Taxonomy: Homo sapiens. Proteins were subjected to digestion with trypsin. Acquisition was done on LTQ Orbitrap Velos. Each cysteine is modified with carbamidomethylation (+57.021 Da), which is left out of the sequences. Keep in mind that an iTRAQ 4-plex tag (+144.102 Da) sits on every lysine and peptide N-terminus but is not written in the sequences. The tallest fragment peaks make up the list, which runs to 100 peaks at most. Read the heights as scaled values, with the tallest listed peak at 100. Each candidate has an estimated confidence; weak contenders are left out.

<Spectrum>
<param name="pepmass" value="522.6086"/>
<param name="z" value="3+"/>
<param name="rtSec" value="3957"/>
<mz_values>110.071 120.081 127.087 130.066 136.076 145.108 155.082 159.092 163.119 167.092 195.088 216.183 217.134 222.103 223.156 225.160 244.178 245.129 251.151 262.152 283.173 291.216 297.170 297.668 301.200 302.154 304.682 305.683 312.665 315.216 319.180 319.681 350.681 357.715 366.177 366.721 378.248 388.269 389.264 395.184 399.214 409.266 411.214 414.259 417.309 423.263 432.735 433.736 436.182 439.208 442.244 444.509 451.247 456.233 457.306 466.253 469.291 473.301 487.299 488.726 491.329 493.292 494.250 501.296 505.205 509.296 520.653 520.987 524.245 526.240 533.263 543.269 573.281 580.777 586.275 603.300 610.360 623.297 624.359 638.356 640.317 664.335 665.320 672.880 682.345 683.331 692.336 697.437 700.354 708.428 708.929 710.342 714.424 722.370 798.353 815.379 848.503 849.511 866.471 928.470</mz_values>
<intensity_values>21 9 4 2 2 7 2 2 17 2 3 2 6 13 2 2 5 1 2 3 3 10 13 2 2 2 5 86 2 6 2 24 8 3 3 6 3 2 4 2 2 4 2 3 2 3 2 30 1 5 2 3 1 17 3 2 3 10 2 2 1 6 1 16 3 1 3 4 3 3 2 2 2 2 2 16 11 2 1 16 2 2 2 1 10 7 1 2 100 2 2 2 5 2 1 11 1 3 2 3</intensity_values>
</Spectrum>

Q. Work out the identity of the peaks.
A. 700.354: y6; 433.736: b6^2; 319.681: b4^2; 110.071: Imm-H; 456.233: y4; 603.300: y5; 638.356: b4; 501.296: b3; 610.360: a4; 815.379: y7; 473.301: a3; 682.345: y6-H2O; 120.081: Imm-F; 350.681: y6^2; 683.331: y6-NH3; 145.108: tag ion; 217.134: int(PF-CO); 315.216: b2; 244.178: b1; 439.208: y4-NH3; 366.177: int(HID); 262.152: y2; 195.088: int(GH); 526.240: int(PFGHS); 928.470: y8; 866.471: b6; 216.183: a1; 159.092: Imm-W; 223.156: int(HI-CO); 251.151: int(HI); 302.154: y5^2; 167.092: int(GH-CO); 395.184: int(AWH); 586.275: y5-NH3; 533.263: y9^2; 399.214: y3; 245.129: int(PF); 798.353: y7-NH3

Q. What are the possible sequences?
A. VAWHIDPFGHSR (0.99)